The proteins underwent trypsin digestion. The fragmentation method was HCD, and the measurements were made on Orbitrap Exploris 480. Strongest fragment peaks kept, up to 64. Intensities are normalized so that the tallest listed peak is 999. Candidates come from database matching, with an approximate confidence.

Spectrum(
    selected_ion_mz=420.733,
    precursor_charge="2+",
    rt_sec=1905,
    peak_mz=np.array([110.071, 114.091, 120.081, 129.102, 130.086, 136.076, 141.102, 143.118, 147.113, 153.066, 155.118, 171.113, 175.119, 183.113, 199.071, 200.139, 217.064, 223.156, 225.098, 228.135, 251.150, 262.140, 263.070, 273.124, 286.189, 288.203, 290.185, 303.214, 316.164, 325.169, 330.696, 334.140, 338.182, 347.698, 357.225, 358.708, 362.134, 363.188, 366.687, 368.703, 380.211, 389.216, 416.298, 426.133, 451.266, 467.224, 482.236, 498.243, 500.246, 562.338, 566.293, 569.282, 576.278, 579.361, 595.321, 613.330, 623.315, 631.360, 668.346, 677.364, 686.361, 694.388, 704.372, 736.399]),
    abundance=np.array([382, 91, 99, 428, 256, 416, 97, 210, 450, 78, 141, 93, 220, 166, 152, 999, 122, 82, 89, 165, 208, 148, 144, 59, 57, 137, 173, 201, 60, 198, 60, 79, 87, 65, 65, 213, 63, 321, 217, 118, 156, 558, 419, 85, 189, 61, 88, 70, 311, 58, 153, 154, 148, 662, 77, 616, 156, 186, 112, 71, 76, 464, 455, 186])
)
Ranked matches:
  NILHSEK [99%]
Modifications: none; Elemental formula: C36H61N11O12; Theoretical neutral mass: 839.4501 Da; Share of listed intensity explained: 34%; Bond coverage: 4 of 6; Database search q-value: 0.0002
Fragment ions: 110.071 immonium H, 129.102 y1-18, 130.086 y1-17, 147.113 y1, 200.139 a2, 228.135 b2, 338.182 int(LHS), 363.188 y3, 451.266 int(ILHS), 467.224 int(LHSE), 482.236 y4-18, 500.246 y4, 595.321 y5-18, 613.330 y5